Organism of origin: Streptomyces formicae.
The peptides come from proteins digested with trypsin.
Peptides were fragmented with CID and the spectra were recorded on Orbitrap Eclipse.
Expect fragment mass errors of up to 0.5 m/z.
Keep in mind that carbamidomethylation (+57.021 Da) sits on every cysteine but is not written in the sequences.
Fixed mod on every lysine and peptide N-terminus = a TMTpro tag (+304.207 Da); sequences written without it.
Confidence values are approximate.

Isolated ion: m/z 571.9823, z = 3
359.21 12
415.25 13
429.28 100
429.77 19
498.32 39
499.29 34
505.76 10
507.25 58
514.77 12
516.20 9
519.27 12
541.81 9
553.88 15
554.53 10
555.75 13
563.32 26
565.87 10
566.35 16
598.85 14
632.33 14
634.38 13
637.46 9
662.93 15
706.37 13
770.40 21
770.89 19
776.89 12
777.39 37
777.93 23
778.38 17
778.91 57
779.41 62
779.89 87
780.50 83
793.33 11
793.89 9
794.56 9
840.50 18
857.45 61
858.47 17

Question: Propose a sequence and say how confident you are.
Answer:
#1 RPLGEPQNAGSQR, probability 99%

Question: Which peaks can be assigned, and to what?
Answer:
y6: 632.33
b7++: 541.81
b8++: 598.85
b9++: 634.38
b10++: 662.93
b11++: 706.37
b12++: 770.40
y8++ or b5++: 429.28
b5-NH3 or y8-NH3: 840.50
y8 or b5: 857.45

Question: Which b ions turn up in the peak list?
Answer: b7, b8, b9, b10, b11 and b12.

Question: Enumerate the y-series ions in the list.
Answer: y6.

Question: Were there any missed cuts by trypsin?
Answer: No, none.

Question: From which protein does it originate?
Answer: Alkanesulfonate monooxygenase (KY5_1431, A0A291Q419), residues 264 to 276.